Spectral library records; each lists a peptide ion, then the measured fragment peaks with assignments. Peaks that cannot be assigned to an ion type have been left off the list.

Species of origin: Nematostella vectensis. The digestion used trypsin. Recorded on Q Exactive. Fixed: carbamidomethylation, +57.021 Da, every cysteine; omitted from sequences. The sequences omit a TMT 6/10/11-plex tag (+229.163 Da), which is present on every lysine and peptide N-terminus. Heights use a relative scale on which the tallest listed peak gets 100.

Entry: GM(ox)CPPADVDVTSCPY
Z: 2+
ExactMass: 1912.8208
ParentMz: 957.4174
133.043/13% imm C(cam)
136.075/3% imm Y
169.097/2% PA internal
182.080/3% y1+
187.107/5% DV-CO internal
201.123/2% VT internal
215.102/6% DV internal
230.095/2% CP-CO internal
230.169/13% intact tag
258.090/3% CP internal
279.133/100% y2+
316.148/3% DVT internal
330.128/5% DVD internal
381.175/11% PPAD internal
421.152/5% y3-H2O+
434.225/5% b2+
439.163/10% y3+
530.257/8% b3-CH4SO+
566.260/5% a3+
594.255/31% b3+
691.306/3% b4+
795.395/3% b6-CH4SO+
859.397/9% b6+
910.425/14% b7-CH4SO+
974.422/20% b7+
1009.492/3% b8-CH4SO+
1073.491/6% b8+
1124.519/19% b9-CH4SO+
1188.519/27% b9+
1223.584/4% b10-CH4SO+
1287.582/5% b10+
1324.631/3% b11-CH4SO+
Conf.: 0.99

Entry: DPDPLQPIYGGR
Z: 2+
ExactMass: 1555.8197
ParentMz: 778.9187
101.071/5% imm Q
112.087/3% imm R-NH3
136.075/7% imm Y
157.108/2% y1-H2O+
175.118/13% y1+
183.149/7% PL-CO internal
211.144/5% PL internal
213.087/2% PD internal
215.113/2% y2-NH3+
230.169/24% intact tag
232.139/2% y2+
272.135/2% y3-NH3+
289.161/2% y3+
339.200/5% PLQ internal
345.196/54% b1+
374.208/1% PIY internal
435.199/4% y4-NH3+
442.248/2% b2+
551.280/2% PDPLQ internal
557.275/55% b3+
645.334/5% y6-NH3+
654.327/4% b4+
662.361/12% y6+
767.411/5% b5+
769.915/2% p-H2O++
867.475/2% a6+
895.468/13% b6+
983.527/3% y9-NH3+
1000.553/100% y9+
1105.610/2% b8+
1195.601/2% y11-NH3+
1212.633/31% y11+
Conf.: 0.99

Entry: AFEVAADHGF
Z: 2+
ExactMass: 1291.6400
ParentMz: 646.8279
110.071/100% imm H
120.080/2% imm F
166.086/3% y1+
195.087/9% HG internal
223.107/2% y2+
225.097/6% DH-CO internal
230.169/8% intact tag
253.092/6% DH internal
258.107/2% AAD internal
273.211/3% a1+
301.206/7% b1+
310.113/2% DHG internal
324.128/2% ADH internal
342.154/1% y3-H2O+
360.165/12% y3+
448.274/6% b2+
475.192/3% y4+
526.769/2% b8-H2O++
535.775/10% b8++
546.229/1% y5+
549.321/3% a3+
555.281/3% b9-H2O++
564.285/7% b9++
577.316/23% b3+
617.266/2% y6+
637.819/3% p-H2O++
676.384/23% b4+
719.425/1% a5+
747.420/20% b5+
818.457/10% b6+
933.484/54% b7+
Conf.: 0.99